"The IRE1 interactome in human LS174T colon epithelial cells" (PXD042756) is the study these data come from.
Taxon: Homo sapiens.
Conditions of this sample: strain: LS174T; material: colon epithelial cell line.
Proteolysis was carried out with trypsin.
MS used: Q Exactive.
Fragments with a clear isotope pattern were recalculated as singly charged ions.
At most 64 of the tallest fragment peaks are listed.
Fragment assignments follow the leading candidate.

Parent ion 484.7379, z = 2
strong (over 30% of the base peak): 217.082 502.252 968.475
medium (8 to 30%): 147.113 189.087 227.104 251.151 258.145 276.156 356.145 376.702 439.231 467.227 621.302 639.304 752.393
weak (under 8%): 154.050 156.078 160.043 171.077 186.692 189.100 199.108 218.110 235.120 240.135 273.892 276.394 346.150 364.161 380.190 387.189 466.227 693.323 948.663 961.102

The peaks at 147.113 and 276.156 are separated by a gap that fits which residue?
The distance between the peaks is 129.043, which fits the residue mass of glutamate (E), 129.043.

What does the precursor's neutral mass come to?
967.461 Da, calculated as (m/z − 1.00728) × 2.

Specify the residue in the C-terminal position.
Lysine, written K.

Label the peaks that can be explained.
mz,ion
502.252,y4
968.475,parent
217.082,b2
189.087,a2
467.227,b4
276.156,y2
258.145,y2-H2O
439.231,a4
376.702,y6^2
251.151,int(LH)
752.393,y6
621.302,y5-H2O
356.145,int(PEE)
227.104,int(PE)
147.113,y1
387.189,y3-H2O
199.108,int(PE-CO)
346.150,int(HPE-H2O)
693.323,b6
235.120,int(HP)
364.161,int(HPE)

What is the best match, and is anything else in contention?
{"SELHPEEK": "very high"}

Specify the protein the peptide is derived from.
Serine/threonine-protein kinase/endoribonuclease IRE2 (ERN2, Q76MJ5), residues 413 to 420.